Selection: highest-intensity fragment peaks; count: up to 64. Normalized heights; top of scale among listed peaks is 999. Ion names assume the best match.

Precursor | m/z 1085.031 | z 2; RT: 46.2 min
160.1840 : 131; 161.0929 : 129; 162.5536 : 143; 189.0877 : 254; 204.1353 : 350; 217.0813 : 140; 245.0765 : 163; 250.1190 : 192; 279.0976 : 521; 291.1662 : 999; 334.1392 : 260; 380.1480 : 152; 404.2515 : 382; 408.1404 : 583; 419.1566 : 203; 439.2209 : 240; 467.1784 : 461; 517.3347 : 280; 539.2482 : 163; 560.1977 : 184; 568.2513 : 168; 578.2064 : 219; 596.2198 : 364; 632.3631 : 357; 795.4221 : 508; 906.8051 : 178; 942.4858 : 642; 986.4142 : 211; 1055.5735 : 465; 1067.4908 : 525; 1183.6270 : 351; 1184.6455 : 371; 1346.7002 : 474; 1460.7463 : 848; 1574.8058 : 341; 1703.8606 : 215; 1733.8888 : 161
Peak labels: 204.1353: y2 +GK, 291.1662: y3 +S, 404.2515: y4 +I, 517.3347: y5 +L, 632.3631: y6 +D, 795.4221: y7 +Y, 942.4858: y8 +F, 1055.5735: y9 +L, 1183.6270: y10 +Q, 1346.7002: y11 +Y, 1460.7463: y12 +N, 189.0877: b2 +ST, 467.1784: b4 +YD, 596.2198: b5 +E, 986.4142: b8 +INY, 334.1392: b3-H2O, 578.2064: b5-H2O, 161.0929: a2, 217.0813: internal-DE-CO, 245.0765: internal-DE, 279.0976: internal-YD, 380.1480: internal-TYD, 408.1404: internal-YDE, 539.2482: internal-LFYD
ID: STYDEINYQLFYDLISGK - near certain, 99%
Molecular formula: C100H145N21O33 | Theoretical neutral mass: 2168.0314 Da | Order not fixed by the main ion series: S1-T2, Y3-D4, G17-K18

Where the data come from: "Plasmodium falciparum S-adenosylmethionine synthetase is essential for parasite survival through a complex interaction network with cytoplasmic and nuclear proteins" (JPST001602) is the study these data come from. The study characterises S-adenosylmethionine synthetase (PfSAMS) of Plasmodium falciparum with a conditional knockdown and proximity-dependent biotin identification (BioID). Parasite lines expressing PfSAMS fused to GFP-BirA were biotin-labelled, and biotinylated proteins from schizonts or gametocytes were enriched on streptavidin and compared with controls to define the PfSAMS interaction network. Peptides were produced with trypsin as the protease. Acquired with HCD fragmentation.